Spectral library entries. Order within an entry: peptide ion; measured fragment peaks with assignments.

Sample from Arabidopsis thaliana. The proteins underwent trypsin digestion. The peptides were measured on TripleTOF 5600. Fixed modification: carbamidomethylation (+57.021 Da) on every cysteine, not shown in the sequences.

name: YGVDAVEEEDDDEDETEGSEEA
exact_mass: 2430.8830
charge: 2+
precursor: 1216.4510
mz: [201.090, 219.096, 274.100, 326.168, 330.131, 348.141, 349.155, 403.149, 435.183, 474.185, 492.194, 506.227, 532.191, 577.297, 603.229, 605.296, 621.232, 633.236, 704.281, 722.284, 734.335, 851.325, 863.382, 877.308, 966.349, 992.411, 1034.392, 1042.905, 1095.414, 1107.429, 1121.378, 1162.934, 1198.452, 1210.406, 1222.472, 1325.492, 1337.503, 1351.422, 1440.495, 1466.538, 1480.479, 1551.522, 1569.527, 1581.573, 1582.556, 1698.571, 1710.616, 1711.685, 1738.555, 1793.665, 1794.625, 1811.558, 1811.688, 1827.619, 1922.715, 1926.726, 1940.699, 1941.770, 1997.718, 1997.725, 2195.785, 2342.833, 2413.898, 2431.900]
intensity: [299, 630, 209, 241, 271, 635, 209, 501, 598, 446, 2393, 540, 389, 209, 209, 1647, 986, 301, 211, 1997, 1168, 598, 767, 269, 927, 997, 209, 239, 211, 1059, 291, 271, 211, 479, 693, 278, 572, 232, 837, 1584, 221, 209, 718, 757, 271, 807, 2588, 455, 299, 568, 241, 250, 1566, 871, 389, 269, 3298, 422, 299, 739, 480, 1526, 1027, 10000]
ann: ["y2-H2O", "y2", null, null, "y3-H2O", "y3", null, "int. EGSE", "b4", "y5-H2O", "y5", "b5", null, "a6", "y6-H2O", "b6", "y6", null, "y7-H2O", "y7", "b7", "y8", "b8", null, "y9", "b9", null, null, "y10", "b10", null, null, null, "y11", "b11", null, "b12", null, "y13", "b13", null, "y14-H2O", "y14", "b14", null, "y15", "b15", null, null, "b16-H2O", null, null, "b16", "y16", "b17-H2O", null, "b17", null, "y18", "b18", "b20-H2O", "b21", null, "precursor"]
Reliability: confident, 99%